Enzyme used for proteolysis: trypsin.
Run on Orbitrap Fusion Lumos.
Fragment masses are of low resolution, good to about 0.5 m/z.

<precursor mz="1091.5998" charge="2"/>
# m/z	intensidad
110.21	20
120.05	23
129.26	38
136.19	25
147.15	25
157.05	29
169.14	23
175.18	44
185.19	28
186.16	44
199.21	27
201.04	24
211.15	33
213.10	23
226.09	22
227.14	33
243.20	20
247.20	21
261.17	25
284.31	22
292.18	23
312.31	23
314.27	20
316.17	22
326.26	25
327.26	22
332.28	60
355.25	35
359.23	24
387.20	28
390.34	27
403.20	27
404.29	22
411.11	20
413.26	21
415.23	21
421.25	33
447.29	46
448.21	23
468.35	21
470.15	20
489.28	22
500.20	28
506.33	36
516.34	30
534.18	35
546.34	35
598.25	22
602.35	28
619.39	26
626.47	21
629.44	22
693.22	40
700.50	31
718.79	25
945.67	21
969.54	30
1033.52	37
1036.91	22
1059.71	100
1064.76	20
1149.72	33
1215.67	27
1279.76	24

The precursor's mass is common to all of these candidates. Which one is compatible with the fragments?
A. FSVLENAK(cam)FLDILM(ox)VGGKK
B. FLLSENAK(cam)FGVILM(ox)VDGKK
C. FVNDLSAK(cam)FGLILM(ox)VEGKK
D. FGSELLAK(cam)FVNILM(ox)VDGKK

Option: D; peptide: FGSELLAK(cam)FVNILM(ox)VDGKK. A count of matched b and y ions gives 4 for A, 6 for B, 4 for C and 13 for D.

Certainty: 90%
Assigned peaks: y1-H2O (129.26) | y1 (147.15) | b3 (292.18) | y3-H2O (314.27) | y3 (332.28) | b4-H2O (403.20) | b4 (421.25) | y4 (447.29) | a5 (506.33) | b5-H2O (516.34) | b5 (534.18) | y5 (546.34) | a6 (619.39) | b6-H2O (629.44) | y6 (693.22) | b7-H2O (700.50) | y9 (1033.52) | b10 (1149.72) | y11 (1279.76)